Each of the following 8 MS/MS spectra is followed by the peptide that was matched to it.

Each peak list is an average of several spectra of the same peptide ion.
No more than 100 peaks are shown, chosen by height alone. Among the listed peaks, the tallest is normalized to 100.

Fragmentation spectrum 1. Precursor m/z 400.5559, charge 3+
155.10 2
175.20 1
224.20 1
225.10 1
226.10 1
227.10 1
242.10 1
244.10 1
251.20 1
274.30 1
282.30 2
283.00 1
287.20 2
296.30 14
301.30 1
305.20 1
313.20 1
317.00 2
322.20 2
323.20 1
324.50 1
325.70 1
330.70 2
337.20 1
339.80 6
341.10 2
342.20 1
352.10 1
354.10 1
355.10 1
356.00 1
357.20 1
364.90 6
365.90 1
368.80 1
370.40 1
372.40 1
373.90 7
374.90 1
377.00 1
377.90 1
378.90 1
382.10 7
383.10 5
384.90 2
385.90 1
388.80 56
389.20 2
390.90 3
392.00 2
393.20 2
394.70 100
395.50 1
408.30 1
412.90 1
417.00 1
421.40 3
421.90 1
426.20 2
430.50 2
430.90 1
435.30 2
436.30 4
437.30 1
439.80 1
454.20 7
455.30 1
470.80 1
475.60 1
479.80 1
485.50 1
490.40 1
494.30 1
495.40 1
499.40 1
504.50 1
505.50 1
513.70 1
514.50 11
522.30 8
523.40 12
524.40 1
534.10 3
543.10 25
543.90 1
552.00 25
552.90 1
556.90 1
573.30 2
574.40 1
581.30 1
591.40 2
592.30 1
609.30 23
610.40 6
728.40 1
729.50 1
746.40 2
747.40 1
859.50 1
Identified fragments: 155.10 (b_2); 296.30 (b_6 2+ or y_5-H2O 2+); 339.80 (b_7 2+); 373.90 (y_6 2+); 394.70 (precursor-H2O 3+); 421.40 (y_7-H2O 2+); 430.50 (y_7 2+); 435.30 (y_3); 436.30 (b_5-H2O); 437.30 (b_5-H2O isotope); 454.20 (b_5); 455.30 (b_5 isotope); 514.50 (y_9-H2O 2+); 522.30 (y_4); 523.40 (y_9 2+); 543.10 (y_10-H2O 2+ or y_10-NH3 2+); 552.00 (y_10 2+); 609.30 (y_5); 610.40 (y_5 isotope)
Top hit: PGSVLHSSLFR
How sure: very high

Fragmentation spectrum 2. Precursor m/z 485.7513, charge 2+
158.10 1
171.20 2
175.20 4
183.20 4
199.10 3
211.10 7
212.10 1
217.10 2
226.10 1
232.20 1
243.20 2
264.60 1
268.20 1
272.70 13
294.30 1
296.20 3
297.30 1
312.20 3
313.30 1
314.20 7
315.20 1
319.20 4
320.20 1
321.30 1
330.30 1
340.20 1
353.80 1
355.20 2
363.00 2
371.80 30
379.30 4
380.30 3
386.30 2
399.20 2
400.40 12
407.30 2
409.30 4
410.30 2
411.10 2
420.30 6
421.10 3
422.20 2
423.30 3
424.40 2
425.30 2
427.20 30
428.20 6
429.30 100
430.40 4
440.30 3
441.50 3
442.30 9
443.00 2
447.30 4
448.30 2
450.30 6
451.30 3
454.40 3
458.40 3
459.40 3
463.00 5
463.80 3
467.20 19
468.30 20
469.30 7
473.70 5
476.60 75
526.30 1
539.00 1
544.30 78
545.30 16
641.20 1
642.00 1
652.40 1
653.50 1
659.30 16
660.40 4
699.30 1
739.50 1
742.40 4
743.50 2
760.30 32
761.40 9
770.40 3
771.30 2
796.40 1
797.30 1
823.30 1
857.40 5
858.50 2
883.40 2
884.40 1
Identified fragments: 175.20 (y_1); 183.20 (a_2); 211.10 (b_2); 272.70 (y_5 2+); 312.20 (b_3); 319.20 (y_3); 371.80 (y_7-H2O 2+); 427.20 (b_4); 428.20 (b_4 isotope); 429.30 (y_8 2+); 447.30 (y_4); 476.60 (precursor-H2O 2+); 544.30 (y_5); 545.30 (y_5 isotope); 659.30 (y_6); 660.40 (y_6 isotope); 742.40 (y_7-H2O); 743.50 (y_7-H2O isotope); 760.30 (y_7); 761.40 (y_7 isotope); 857.40 (y_8); 858.50 (y_8 isotope)
Top hit: LPTDPQSGR
How sure: very high

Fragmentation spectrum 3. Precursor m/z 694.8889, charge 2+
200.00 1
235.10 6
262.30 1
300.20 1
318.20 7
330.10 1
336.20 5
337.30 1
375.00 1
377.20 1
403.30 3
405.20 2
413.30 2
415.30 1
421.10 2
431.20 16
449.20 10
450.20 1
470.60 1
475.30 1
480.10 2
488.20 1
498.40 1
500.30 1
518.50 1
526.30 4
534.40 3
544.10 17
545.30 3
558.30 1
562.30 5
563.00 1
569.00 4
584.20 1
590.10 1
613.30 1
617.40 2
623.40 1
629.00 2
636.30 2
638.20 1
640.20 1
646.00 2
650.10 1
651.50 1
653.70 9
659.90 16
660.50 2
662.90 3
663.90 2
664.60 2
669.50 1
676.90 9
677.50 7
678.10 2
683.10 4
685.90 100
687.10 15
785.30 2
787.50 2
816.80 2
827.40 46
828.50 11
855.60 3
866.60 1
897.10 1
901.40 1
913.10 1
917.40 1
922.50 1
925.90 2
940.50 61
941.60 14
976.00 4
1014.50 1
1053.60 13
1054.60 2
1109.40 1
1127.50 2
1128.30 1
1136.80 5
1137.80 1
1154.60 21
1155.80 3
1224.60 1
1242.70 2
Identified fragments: 235.10 (b_2); 318.20 (b_3-H2O); 336.20 (b_3); 431.20 (b_4-H2O); 449.20 (b_4); 450.20 (b_4 isotope); 534.40 (a_5); 562.30 (b_5); 569.00 (y_10-H2O 2+); 685.90 (precursor-H2O 2+); 827.40 (y_7); 828.50 (y_7 isotope); 940.50 (y_8); 941.60 (y_8 isotope); 1053.60 (y_9); 1054.60 (y_9 isotope); 1127.50 (b_10); 1128.30 (b_10 isotope); 1136.80 (y_10-H2O); 1137.80 (y_10-H2O isotope); 1154.60 (y_10)
Top hit: SM[Oxidation]TILPLELIDK
How sure: very high

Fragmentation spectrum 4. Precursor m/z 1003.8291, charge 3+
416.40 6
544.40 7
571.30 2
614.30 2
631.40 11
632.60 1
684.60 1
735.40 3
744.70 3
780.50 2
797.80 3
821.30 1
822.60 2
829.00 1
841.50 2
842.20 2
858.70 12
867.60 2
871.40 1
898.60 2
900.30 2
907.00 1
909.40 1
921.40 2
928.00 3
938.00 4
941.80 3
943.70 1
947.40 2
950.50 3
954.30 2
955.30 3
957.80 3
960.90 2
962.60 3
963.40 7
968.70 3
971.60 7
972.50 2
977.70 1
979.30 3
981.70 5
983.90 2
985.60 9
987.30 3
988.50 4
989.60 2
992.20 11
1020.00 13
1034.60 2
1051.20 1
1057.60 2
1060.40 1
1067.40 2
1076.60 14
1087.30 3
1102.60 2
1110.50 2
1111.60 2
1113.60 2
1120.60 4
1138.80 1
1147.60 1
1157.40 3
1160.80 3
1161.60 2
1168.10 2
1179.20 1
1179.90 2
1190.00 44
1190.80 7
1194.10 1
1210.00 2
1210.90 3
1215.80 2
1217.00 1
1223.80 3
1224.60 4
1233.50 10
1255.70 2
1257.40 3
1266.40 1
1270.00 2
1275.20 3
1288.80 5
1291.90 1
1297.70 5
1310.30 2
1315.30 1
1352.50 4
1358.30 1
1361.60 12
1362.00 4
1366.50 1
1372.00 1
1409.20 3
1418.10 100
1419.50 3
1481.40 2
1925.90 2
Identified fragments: 416.40 (y_3); 544.40 (y_4); 614.30 (y_5-NH3); 631.40 (y_5); 632.60 (y_5 isotope); 735.40 (b_6); 858.70 (y_7); 928.00 (b_15 2+); 950.50 (y_16 2+); 963.40 (b_16 2+); 971.60 (y_8); 972.50 (y_8 isotope); 1020.00 (b_17 2+); 1076.60 (b_18 2+); 1190.00 (b_20 2+); 1223.80 (b_10); 1224.60 (b_21-H2O 2+); 1233.50 (b_21 2+); 1288.80 (b_22-H2O 2+); 1297.70 (b_22 2+); 1361.60 (b_23 2+); 1409.20 (b_24-H2O 2+); 1418.10 (b_24 2+); 1925.90 (b_16)
Top hit: IPVYDFPYDIEEDEEAIINLSQQLR
How sure: high

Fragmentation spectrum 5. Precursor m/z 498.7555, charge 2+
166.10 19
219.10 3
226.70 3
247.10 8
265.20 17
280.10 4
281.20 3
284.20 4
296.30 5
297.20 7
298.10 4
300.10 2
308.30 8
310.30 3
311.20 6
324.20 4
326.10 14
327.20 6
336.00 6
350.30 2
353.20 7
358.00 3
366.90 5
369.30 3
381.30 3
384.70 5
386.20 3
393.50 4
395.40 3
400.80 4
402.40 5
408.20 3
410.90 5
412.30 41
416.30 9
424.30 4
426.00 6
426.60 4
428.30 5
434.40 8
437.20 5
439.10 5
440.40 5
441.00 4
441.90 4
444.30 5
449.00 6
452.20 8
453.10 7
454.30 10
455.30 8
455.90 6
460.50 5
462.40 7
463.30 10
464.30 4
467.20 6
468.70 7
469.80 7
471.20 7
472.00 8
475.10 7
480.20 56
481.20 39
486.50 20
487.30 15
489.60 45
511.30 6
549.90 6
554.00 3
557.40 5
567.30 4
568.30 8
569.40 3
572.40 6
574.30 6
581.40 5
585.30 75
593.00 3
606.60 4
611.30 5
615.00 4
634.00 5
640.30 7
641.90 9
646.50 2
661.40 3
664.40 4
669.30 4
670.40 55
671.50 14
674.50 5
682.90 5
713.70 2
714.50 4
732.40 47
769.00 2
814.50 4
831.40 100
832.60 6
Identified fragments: 166.10 (y_1); 247.10 (y_2-H2O); 265.20 (y_2); 412.30 (y_3); 489.60 (precursor-H2O 2+); 511.30 (y_4); 567.30 (b_5-H2O); 568.30 (b_5-NH3); 569.40 (b_5-NH3 isotope); 585.30 (b_5); 732.40 (b_6); 831.40 (b_7); 832.60 (b_7 isotope)
Top hit: LEDQVFVF
How sure: very high

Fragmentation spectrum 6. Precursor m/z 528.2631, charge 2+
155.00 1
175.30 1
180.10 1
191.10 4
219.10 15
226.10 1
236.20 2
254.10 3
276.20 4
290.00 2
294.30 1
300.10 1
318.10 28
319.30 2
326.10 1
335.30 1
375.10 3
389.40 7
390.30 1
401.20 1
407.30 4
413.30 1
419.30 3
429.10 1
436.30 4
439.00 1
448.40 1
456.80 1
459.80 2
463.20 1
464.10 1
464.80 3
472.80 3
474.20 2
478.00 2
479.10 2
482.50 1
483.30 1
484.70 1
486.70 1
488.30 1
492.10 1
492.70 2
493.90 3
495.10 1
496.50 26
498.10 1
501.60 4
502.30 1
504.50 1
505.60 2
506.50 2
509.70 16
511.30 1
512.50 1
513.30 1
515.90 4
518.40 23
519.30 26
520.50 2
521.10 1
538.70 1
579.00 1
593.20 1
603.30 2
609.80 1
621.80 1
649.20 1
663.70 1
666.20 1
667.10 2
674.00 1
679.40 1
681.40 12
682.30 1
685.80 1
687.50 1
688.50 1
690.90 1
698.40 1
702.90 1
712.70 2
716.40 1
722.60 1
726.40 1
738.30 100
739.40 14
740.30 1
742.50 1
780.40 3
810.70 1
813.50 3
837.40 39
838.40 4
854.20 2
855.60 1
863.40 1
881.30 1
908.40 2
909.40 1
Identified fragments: 191.10 (a_2); 219.10 (b_2); 276.20 (y_2); 318.10 (b_3); 375.10 (b_4); 389.40 (y_3); 390.30 (y_3 isotope); 419.30 (y_7 2+); 518.40 (y_4); 519.30 (precursor-H2O 2+); 667.10 (b_6); 681.40 (y_5); 682.30 (y_5 isotope); 738.30 (y_6); 739.40 (y_6 isotope); 780.40 (b_7); 837.40 (y_7); 838.40 (y_7 isotope)
Top hit: M[Oxidation]AVGYELTR
How sure: very high

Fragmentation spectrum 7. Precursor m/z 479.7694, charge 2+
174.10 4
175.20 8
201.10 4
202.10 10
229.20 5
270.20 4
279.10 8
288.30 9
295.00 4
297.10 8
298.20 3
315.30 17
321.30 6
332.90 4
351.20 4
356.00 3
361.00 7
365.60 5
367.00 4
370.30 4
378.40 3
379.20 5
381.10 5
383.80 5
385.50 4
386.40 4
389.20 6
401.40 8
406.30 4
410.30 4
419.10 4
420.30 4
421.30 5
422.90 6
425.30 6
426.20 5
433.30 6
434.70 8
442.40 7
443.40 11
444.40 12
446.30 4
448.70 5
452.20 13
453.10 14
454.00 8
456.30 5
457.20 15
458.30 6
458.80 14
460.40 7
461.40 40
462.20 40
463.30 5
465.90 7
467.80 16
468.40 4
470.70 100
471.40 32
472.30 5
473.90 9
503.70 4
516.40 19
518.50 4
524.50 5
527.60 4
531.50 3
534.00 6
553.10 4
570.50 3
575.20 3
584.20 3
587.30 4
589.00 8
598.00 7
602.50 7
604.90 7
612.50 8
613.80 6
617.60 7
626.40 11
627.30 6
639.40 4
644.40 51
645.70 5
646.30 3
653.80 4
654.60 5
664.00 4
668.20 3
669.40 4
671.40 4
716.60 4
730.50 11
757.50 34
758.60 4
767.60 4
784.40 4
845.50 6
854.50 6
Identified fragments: 175.20 (y_1); 202.10 (b_2); 288.30 (y_2); 297.10 (b_3-H2O); 315.30 (b_3); 401.40 (y_3); 425.30 (b_4-H2O); 443.40 (b_4); 470.70 (precursor-H2O 2+); 516.40 (y_4); 626.40 (y_5-H2O); 627.30 (y_5-H2O isotope); 644.40 (y_5); 671.40 (b_6); 757.50 (y_6); 758.60 (y_6 isotope); 784.40 (b_7)
Top hit: NSLQDILR
How sure: very high

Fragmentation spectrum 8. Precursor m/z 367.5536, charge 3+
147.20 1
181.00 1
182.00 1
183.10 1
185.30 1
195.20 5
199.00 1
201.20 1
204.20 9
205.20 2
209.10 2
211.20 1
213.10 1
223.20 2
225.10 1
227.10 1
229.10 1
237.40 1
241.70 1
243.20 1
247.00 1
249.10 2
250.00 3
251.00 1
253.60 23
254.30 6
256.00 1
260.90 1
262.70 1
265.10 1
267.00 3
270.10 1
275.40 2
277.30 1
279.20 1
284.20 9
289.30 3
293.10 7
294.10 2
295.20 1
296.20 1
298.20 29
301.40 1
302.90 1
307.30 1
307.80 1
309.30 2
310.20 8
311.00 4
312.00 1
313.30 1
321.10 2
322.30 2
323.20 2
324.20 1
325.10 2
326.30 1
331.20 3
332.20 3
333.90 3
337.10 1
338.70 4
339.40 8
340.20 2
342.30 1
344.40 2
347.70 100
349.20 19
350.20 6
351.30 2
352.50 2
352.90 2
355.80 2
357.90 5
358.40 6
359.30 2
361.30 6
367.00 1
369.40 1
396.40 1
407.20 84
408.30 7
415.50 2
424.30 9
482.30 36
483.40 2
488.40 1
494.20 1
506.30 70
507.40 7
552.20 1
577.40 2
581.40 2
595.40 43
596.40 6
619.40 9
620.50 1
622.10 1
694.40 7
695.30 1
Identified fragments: 204.20 (y_3 2+); 253.60 (y_4 2+); 298.20 (b_5 2+); 310.20 (y_2); 347.70 (b_6 2+); 407.20 (y_3); 408.30 (y_3 isotope); 424.30 (y_7 2+); 482.30 (b_4); 483.40 (b_4 isotope); 506.30 (y_4); 507.40 (y_4 isotope); 595.40 (b_5); 596.40 (b_5 isotope); 619.40 (y_5); 620.50 (y_5 isotope); 694.40 (b_6); 695.30 (b_6 isotope)
Top hit: RPDLIVPYK
How sure: very high

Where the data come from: The biological source of the sample is Schizosaccharomyces pombe. For these spectra the fragmentation method was CID. MS2 resolution: low (0.5 m/z tolerance).